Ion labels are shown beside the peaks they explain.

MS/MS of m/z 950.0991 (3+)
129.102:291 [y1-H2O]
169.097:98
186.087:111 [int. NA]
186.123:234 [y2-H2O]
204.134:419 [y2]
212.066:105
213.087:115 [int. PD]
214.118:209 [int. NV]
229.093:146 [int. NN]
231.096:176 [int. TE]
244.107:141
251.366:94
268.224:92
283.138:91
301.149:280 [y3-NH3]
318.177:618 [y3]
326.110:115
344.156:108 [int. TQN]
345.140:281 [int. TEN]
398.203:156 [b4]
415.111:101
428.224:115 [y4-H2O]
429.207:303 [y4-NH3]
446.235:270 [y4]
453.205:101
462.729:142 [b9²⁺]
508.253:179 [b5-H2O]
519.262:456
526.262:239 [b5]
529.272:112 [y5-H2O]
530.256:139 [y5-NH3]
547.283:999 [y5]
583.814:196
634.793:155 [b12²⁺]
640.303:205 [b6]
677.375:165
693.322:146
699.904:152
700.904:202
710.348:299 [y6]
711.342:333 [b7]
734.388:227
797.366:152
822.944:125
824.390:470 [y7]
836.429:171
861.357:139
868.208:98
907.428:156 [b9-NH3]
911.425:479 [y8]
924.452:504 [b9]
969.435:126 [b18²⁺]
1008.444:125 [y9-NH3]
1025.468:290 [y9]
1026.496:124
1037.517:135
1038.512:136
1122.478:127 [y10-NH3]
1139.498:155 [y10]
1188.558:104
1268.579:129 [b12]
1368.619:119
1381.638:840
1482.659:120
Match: GPDKQNANVTENVNNNNNSNYTQNGK
Confidence: 99%
Modifications: none
Calculated mass: 2847.2768 Da
Precursor mass error: -0.5 ppm
Share of listed intensity explained: 66%
Backbone bonds with an ion: 15 of 25
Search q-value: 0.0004

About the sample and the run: The peptides come from proteins digested with trypsin. The experiment used Orbitrap Fusion as its mass spectrometer.